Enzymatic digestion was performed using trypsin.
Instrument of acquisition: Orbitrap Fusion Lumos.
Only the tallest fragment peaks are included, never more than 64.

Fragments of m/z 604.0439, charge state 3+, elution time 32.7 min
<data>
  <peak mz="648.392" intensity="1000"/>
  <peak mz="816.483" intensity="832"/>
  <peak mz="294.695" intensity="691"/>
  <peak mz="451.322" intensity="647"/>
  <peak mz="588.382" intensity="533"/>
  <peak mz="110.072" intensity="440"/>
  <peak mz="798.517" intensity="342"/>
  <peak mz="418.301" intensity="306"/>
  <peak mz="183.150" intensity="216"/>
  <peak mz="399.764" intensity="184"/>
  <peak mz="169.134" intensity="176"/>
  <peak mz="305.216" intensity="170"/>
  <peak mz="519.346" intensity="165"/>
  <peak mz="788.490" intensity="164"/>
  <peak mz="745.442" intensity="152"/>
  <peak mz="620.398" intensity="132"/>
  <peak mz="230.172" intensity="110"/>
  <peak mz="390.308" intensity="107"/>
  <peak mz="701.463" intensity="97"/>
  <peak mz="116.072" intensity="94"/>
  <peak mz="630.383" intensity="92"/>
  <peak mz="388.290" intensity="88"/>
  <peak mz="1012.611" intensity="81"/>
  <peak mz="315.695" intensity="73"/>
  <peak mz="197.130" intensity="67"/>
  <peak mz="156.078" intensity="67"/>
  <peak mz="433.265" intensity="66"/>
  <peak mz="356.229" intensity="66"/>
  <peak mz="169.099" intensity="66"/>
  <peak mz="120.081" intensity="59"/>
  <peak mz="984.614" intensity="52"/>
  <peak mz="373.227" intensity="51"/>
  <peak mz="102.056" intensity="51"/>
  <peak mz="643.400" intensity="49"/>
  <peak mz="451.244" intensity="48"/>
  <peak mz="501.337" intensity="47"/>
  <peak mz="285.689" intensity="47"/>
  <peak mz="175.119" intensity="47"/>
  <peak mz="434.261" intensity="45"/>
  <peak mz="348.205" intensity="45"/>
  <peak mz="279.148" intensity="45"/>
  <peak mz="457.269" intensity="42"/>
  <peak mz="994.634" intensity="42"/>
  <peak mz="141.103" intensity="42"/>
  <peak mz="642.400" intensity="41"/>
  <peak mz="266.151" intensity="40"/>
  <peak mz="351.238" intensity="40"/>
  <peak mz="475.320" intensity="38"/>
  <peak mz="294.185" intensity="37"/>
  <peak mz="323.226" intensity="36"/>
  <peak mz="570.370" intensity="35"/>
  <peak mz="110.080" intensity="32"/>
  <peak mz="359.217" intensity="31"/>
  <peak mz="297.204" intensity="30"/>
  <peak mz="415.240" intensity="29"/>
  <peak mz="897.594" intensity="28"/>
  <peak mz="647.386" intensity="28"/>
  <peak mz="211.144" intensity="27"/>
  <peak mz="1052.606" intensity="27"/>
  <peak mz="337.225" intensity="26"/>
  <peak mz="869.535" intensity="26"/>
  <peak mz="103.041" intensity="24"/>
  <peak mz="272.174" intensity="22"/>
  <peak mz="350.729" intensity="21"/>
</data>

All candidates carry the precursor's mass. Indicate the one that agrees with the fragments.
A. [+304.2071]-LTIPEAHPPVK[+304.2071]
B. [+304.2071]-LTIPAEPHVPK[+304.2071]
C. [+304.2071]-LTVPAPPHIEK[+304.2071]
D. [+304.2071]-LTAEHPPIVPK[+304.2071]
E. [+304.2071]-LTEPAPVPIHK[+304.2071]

Option E: [+304.2071]-LTEPAPVPIHK[+304.2071].

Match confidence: near certain, 99%
Explained peaks: y1 451.322, y2 588.382, y2^2 294.695, y3 701.463, y3^2 351.238, y4 798.517, y4^2 399.764, y5 897.594, y6 994.634, b1 418.301, b2 519.346, b3 648.392, b4 745.442, b5 816.483, b7 1012.611, y2-H2O 570.370, b2-H2O 501.337, b3-H2O 630.383, a1 390.308, a3 620.398, a5 788.490, a7 984.614, internal PA-CO 141.103, internal PA 169.099, internal PV-CO 169.134, internal PI-CO 183.150, internal PV 197.130, internal PI 211.144, internal PAP 266.151, internal PVP 294.185, internal PIH 348.205, immonium E 102.056, immonium H 110.072, tag ion 305.216